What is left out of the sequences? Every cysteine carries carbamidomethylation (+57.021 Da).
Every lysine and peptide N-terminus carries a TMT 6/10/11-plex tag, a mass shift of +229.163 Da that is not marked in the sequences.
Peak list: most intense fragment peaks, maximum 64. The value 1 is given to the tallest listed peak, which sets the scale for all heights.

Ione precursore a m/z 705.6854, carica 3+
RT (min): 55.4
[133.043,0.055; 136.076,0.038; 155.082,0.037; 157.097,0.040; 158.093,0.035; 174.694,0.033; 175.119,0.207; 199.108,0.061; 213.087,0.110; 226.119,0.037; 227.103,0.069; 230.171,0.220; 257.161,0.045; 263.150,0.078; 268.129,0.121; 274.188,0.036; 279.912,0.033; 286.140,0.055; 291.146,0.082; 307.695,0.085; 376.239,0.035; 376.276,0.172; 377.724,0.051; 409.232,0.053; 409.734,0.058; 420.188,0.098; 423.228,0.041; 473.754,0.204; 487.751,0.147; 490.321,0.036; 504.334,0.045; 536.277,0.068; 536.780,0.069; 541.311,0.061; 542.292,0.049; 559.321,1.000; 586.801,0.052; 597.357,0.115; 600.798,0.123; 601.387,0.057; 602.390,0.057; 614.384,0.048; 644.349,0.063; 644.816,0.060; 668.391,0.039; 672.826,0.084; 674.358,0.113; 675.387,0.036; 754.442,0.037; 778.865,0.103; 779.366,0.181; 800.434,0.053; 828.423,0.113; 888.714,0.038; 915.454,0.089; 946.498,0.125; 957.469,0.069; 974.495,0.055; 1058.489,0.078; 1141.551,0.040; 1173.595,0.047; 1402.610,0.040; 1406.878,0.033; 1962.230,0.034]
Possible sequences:
1. LRDACEPESGPDPSTVR [confident, 99%]
PTMs: only the fixed ones; Chemical formula: C84[13C]4H144N25[15N]O32S; Share of listed intensity explained: 67%; Bonds covered: 10 of 16
Fragment matches: 559.32 -> y5 | 230.17 -> whole tag | 175.12 -> y1 | 779.37 -> b12²⁺+i | 487.75 -> b6²⁺ | 946.50 -> a6 | 600.80 -> b8²⁺ | 268.13 -> internal PST-H2O | 597.36 -> b3-NH3 | 828.42 -> y8 | 213.09 -> internal PD | 778.87 -> b12²⁺ | 915.45 -> y9 | 307.70 -> b3²⁺ | 672.83 -> b10²⁺ | 957.47 -> b6-NH3 | 227.10 -> internal EP | 536.78 -> b7²⁺+i | 536.28 -> b7²⁺ | 199.11 -> internal EP-CO | 541.31 -> y5-H2O | 286.14 -> internal PST | 133.04 -> immonium C(cam) | 974.50 -> b6 | 542.29 -> y5-NH3 | 614.38 -> b3 | 257.16 -> y2-NH3 | 423.23 -> b5²⁺ | 1141.55 -> y11 | 668.39 -> b4-NH3 | 155.08 -> internal GP | 274.19 -> y2 | 158.09 -> y1-NH3

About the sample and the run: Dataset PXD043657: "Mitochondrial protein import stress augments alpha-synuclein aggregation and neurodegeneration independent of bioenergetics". The sample was prepared from Mus musculus. Experimental condition: material: spinal cord, Triton X-100 insoluble fraction; extract: 0.5% Triton X-100 insoluble fraction. The sample was digested using trypsin. Data were collected on Orbitrap Fusion Lumos.